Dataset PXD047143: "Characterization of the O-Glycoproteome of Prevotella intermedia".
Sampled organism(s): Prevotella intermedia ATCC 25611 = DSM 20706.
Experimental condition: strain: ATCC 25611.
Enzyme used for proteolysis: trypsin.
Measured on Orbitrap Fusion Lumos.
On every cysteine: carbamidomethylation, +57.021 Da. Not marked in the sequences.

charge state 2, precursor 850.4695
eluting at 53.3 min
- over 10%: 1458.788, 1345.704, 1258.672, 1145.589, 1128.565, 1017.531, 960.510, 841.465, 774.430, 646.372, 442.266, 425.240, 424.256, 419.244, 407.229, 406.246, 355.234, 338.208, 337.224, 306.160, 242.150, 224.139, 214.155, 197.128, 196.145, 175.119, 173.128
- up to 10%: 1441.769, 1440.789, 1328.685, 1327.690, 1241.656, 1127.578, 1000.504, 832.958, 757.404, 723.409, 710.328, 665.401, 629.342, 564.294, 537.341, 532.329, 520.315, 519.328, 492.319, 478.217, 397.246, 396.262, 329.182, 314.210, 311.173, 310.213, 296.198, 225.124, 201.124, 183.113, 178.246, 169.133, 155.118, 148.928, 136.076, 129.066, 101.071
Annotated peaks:
y1 +R	175.12
y2 +M	306.16
y3 +I	419.24
y4 +L	532.33
y5 +N	646.37
y6 +Q	774.43
y7 +W	960.51
y8 +G	1017.53
y9 +Q	1145.59
y10 +I	1258.67
y11 +S	1345.70
y12 +L	1458.79
b2 +QI	242.15
b3 +L	355.23
b4 +S	442.27
y5-17	629.34
y6-17	757.40
y8-17	1000.50
y9-17	1128.57
y10-17	1241.66
y11-18	1327.69
y11-17	1328.69
y12-18	1440.79
y12-17	1441.77
b2-18	224.14
b2-17	225.12
b3-18	337.22
b3-17	338.21
b4-18	424.26
b4-17	425.24
b5-18	537.34
b6-18	665.40
b7-17	723.41
a1	101.07
a2	214.16
p-18^2+	841.47
LS-28 internal	173.13
LS-18 internal	183.11
LS internal	201.12
ILS-18 internal	296.20
SIQ-18 internal	311.17
ILS internal	314.21
SIQ internal	329.18
Top hit: QILSIQGWQNLIMR
Conf.: almost certain
Calculated mass: 1698.9239 Da | Share of listed intensity explained: 85% | Backbone bonds with an ion: 12 of 13 | Order not fixed by the main ion series: Q1-I2